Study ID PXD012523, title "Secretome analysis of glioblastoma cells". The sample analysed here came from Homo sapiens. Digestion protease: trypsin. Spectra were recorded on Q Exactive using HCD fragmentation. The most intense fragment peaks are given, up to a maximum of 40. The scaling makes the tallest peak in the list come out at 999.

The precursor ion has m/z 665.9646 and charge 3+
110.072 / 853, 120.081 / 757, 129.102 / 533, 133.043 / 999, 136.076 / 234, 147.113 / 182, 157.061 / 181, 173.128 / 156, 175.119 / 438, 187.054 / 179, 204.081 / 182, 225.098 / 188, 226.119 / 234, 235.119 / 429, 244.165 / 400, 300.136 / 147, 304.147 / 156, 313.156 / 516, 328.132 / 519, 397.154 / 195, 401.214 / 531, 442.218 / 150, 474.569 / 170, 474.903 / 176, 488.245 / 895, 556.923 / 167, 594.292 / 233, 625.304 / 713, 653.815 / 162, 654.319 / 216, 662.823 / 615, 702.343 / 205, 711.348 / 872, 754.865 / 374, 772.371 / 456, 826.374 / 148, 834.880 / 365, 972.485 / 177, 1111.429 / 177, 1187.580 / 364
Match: C(pyrocam)ALC(cam)SPHSQSLFHSPER - 70%
Measured neutral mass: 1994.872 Da
Peak labels: 133.043 [imm C(cam)], 488.245 [y4], 711.348 [y12 2+], 110.072 [imm H], 120.081 [imm F], 625.304 [y5], 662.823 [y11 2+], 401.214 [y3], 328.132 [b3], 313.156 [y5 2+], 772.371 [y6], 175.119 [y1], 235.119 [int. PH], 754.865 [y13 2+], 834.880 [y14 2+], 1187.580 [y10], 594.292 [y10 2+], 654.319 [y11-H2O 2+ isotope], 702.343 [y12-H2O 2+], 225.098 [int. HS], 187.054 [a2], 1111.429 [b10], 972.485 [y8], 556.923 [y14 3+], 653.815 [y11-H2O 2+], 304.147 [y5-H2O 2+], 826.374 [y14-NH3 2+], 300.136 [a3]